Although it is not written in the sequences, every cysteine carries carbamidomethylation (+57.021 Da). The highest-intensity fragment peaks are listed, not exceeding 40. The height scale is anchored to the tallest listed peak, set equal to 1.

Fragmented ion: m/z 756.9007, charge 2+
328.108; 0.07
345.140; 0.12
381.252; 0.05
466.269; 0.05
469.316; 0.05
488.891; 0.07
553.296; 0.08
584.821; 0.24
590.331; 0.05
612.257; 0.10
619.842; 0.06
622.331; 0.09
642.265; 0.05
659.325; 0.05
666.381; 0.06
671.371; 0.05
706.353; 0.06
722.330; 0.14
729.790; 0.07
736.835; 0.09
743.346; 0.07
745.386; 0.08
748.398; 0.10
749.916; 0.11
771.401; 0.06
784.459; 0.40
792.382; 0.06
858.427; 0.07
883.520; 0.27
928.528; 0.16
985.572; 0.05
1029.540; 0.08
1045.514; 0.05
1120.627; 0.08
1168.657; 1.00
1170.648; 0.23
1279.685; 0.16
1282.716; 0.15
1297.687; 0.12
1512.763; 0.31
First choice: SQEPSTVLTYLFK
Assignment confidence: 90%
Theoretical neutral mass: 1511.7872 Da
Error: -0.2 ppm
Organism: Periconia digitata
Order taken from the database: S1-Q2, P4-T6, T9-K13
Fragment assignments:
1168.657	y10+
784.459	y6+
883.520	y7+
584.821	y10++
1279.685	y11-H2O+
1297.687	y11+
345.140	b3+
612.257	b6-H2O+
748.398	prec-NH3++
553.296	y4-NH3+
328.108	b3-NH3+
671.371	y5+

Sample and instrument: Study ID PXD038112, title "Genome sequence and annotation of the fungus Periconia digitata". Sample source (organism): Periconia digitata. Experimental condition: strain: Y3 (CNCM I-4278); material: mycelium. Digested with trypsin. The spectra were recorded on timsTOF Pro.